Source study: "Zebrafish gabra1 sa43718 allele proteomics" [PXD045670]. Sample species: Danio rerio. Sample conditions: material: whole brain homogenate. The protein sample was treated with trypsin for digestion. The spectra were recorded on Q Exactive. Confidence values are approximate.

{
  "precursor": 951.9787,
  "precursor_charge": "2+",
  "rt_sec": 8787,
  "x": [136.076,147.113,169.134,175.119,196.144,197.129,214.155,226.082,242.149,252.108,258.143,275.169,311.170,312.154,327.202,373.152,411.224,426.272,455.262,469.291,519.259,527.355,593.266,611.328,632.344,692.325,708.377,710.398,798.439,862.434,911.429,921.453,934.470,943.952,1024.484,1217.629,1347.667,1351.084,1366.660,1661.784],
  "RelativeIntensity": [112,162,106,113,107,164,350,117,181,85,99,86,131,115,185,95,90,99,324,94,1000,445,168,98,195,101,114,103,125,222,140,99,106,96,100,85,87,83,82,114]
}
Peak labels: 519.259 (y4), 214.155 (a2), 455.262 (y4-64), 862.434 (y7), 632.344 (y5), 242.149 (b2), 147.113 (y1), 311.170 (b3-18), 798.439 (y7-64), 312.154 (b3-17), 1661.784 (y14), 1024.484 (b9-17), 258.143 (y2-17), 373.152 (internal-PM[Oxidation]Q), 411.224 (b4-17), 275.169 (y2), 1217.629 (y10)
Top hit: QISVEENQITELPM[Oxidation]QK (confidence 90%)
Precursor mass error: +1.3 ppm | Explained intensity: 54% | Bond coverage: 7 of 15 | Protein match: Leucine-rich repeat protein SHOC-2 (lrrc20, Q5U3D7) | Location: 120-135 | Residues whose order the peaks leave open: Q1-I2, S3-E6, N7-I9, T10-E11, P13-M14